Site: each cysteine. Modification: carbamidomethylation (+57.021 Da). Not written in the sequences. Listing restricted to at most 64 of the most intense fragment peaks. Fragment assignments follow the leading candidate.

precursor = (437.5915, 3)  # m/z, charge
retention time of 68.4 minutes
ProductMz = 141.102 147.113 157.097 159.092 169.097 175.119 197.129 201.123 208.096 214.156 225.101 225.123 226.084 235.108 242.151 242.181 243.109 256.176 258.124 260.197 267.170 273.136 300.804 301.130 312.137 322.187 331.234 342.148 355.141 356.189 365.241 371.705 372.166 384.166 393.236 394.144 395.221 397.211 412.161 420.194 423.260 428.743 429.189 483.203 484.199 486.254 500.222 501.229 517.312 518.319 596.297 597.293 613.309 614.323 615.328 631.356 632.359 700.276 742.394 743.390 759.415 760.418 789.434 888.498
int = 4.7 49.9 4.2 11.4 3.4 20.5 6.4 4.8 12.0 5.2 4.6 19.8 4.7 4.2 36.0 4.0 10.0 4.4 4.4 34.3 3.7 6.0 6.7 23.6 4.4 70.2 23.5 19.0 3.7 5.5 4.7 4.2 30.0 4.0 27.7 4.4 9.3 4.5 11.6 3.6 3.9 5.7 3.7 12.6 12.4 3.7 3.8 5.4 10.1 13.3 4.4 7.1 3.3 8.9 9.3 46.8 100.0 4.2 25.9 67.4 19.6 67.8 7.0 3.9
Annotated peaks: 147.113 -> y1, 260.197 -> y2, 423.260 -> y3, 256.176 -> b2, 393.236 -> b3, 789.434 -> b7, 395.221 -> b7^2, 888.498 -> b8, 365.241 -> a3
Peptide call: RVHPALDVYIK
Confidence: 0.90
Modifications: none | Chemical formula: C61H99N17O15 | Calculated monoisotopic mass: 1309.7507 Da | Precursor error: +1.5 ppm | Backbone bonds with an ion: 6 of 10 | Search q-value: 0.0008 | From protein: Testis expressed 264 (Tex264, A6I2V0) | Location: 150-160 | Species: Rattus norvegicus | Precursor neutral mass: 1309.753 Da
Probably co-isolated: LQNWALK (2+, m/z 436.75): 242.151 -> b2, 331.234 -> y3, 356.189 -> b3, 517.312 -> y4, 613.309 -> b5, 631.356 -> y5, 759.415 -> y6

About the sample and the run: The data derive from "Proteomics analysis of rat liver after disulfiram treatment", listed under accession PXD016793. Sample organism: Rattus norvegicus. Sample conditions: strain: Sprague-Dawley; material: liver; treatment: none (standard diet alone); dose: 0 mg/kg body weight; medium: standard diet; time: 12 weeks. The peptides come from proteins digested with trypsin. Mass spectrometer: Q Exactive. Fragmentation method: HCD.